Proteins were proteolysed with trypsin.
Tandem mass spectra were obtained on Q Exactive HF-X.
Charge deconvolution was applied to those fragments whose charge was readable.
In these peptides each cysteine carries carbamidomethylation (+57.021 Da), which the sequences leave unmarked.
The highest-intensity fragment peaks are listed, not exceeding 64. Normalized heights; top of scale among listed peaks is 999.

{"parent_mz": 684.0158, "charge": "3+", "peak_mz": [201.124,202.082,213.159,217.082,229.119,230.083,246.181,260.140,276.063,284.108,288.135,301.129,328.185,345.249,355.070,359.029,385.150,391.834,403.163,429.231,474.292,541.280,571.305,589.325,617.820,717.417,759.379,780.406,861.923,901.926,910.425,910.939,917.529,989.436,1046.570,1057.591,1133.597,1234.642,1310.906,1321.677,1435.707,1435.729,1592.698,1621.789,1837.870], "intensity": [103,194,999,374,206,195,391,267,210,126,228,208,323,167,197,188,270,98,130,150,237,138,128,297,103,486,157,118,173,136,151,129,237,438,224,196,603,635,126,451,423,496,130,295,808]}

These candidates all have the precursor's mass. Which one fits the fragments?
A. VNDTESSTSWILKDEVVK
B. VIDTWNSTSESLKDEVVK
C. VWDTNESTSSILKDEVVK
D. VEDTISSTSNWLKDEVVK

Answer: B
Matched b and y ions per candidate: 5 for A, 18 for B, 5 for C and 6 for D.

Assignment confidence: 99%
Fragment ions: 201.12 is SL internal; 202.08 is NS internal; 213.16 is b2; 217.08 is DT internal; 229.12 is ID internal; 246.18 is y2; 260.14 is TW-CO internal; 288.14 is TW internal; 301.13 is WN internal; 328.19 is b3; 345.25 is y3; 429.23 is b4; 474.29 is y4; 571.31 is y5-H2O; 589.33 is y5; 617.82 is y11++; 717.42 is y6; 861.92 is y15++; 910.43 is y16-H2O++; 910.94 is y16-NH3++; 917.53 is y8; 1046.57 is y9; 1133.60 is y10; 1234.64 is y11; 1321.68 is y12; 1435.73 is y13; 1621.79 is y14; 1837.87 is y16